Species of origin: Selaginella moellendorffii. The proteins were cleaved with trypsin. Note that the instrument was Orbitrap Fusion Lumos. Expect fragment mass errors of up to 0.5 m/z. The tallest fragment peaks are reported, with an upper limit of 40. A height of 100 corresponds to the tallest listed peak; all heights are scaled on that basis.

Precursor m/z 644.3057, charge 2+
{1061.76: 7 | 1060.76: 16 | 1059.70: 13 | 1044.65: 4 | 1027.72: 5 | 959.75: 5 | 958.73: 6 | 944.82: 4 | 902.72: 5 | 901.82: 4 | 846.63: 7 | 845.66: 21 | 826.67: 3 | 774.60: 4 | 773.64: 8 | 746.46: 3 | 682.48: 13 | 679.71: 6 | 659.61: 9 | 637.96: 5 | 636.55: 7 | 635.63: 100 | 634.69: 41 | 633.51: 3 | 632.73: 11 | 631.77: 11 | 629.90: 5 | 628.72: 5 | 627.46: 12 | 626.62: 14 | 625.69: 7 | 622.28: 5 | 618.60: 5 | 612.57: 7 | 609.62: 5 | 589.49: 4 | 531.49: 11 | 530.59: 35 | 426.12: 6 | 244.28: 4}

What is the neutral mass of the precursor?
The value is 1286.597 Da, the product of (m/z − 1.00728) and 2.

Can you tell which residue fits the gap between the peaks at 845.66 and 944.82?
The peaks are 99.16 apart, matching valine (V) with residue mass 99.07.

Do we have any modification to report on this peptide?
Yes, it has oxidation on M7.

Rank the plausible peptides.
QSQVYGM(+15.99)YAPK
Reliability: secure
Alternatives: -

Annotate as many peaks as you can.
244.28 (y2), 589.49 (b5-NH3), 625.69 (y5), 635.63 (prec-H2O++), 682.48 (y6), 845.66 (y7), 846.63 (y7 isotope), 944.82 (y8), 1027.72 (b9-NH3), 1044.65 (b9)

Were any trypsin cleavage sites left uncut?
Count: 0.

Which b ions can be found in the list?
b9.